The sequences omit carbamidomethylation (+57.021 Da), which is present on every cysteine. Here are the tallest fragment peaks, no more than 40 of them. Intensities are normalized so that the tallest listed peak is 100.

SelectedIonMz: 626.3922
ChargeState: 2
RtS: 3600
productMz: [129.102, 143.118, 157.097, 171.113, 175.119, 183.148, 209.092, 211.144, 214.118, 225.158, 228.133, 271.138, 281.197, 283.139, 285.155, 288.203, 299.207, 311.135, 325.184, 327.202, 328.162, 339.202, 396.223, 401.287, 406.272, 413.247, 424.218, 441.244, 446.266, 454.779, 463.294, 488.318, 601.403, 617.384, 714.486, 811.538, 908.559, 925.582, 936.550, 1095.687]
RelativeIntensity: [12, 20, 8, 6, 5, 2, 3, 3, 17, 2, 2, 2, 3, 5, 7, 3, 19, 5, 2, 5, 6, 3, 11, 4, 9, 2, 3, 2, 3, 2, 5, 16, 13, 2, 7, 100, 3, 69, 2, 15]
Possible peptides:
* GVGINPLLSILR (99%)
Modifications: none; Chemical formula: C57H102N16O15; Mass error: -1.0 ppm; Matched intensity: 89%; Neutral mass: 1250.770 Da
Assignments: 175.12 y1, 288.20 y2, 401.29 y3, 488.32 y4, 601.40 y5, 714.49 y6, 811.54 y7, 406.27 y7^2, 925.58 y8, 463.29 y8^2, 1095.69 y10, 157.10 b2, 214.12 b3, 327.20 b4, 441.24 b5, 908.56 y8-NH3, 454.78 y8-NH3^2, 424.22 b5-NH3, 129.10 a2, 299.21 a4, 413.25 a5, 617.38 parent-H2O^2, 143.12 int. GI-CO, 171.11 int. GI, 183.15 int. PL-CO, 211.14 int. PL, 228.13 int. IN, 285.16 int. GIN, 325.18 int. INP

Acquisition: The sample was prepared from Homo sapiens. Ion dissociation was performed by HCD.